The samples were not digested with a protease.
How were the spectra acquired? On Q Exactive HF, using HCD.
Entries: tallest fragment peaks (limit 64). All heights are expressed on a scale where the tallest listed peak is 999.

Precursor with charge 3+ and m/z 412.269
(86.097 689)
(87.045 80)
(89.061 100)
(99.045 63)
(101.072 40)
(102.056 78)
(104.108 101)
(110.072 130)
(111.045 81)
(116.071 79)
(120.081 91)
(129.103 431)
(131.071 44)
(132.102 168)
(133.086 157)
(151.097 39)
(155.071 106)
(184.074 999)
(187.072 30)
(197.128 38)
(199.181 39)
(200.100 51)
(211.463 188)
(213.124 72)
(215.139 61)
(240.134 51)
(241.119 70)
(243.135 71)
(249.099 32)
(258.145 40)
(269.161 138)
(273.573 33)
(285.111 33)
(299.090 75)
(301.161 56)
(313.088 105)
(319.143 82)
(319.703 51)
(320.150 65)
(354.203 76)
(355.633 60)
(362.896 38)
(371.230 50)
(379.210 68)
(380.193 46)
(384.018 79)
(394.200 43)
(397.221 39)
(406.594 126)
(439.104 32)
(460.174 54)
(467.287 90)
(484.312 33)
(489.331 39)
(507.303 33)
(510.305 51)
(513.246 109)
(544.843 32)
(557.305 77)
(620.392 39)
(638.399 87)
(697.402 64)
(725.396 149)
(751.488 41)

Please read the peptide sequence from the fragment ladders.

The neutral mass calculated from the precursor m/z 412.269 and charge 3+ is 1233.785 Da.

y series | from C-terminus | start H2O + H+ (19.018):
y1 132.102: +113.084 = L/I
y2 269.161: +137.059 = H
y3 397.221: +128.060 = Q
y4 510.305: +113.084 = L/I
y5 638.399: +128.094 = K
y6 751.488: +113.089 = L/I
Interval from the last y ion to the full peptide (MH+): 483.30 = an unresolved gap

b series from the N-terminal end, starting value H+ (1.007):
b2 258.145: +257.138 = perhaps E + K, or R + T (order unknown)
b3 371.230: +113.085 = L/I
b4 484.312: +113.082 = L/I

From these steps alone: (257.138 Da)LLLKLQHL. L is written for L/I.

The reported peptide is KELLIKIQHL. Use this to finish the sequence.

The gap of 257.138 is KE, calculated 257.138.
Whole peptide: calculated 1233.781 Da, measured 1233.785.

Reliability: 0.99
Annotation:
86.097,immonium L/I
101.072,immonium Q
102.056,immonium E
110.072,immonium H
132.102,y1
240.134,b2-H2O
241.119,b2-NH3
258.145,b2
269.161,y2
319.703,y5²⁺
354.203,b3-NH3
371.230,b3
379.210,y3-H2O
380.193,y3-NH3
397.221,y3
406.594,prec-NH3³⁺
467.287,b4-NH3
484.312,b4
489.331,y8²⁺
507.303,KIQH internal
510.305,y4
544.843,y9-H2O²⁺
638.399,y5
751.488,y6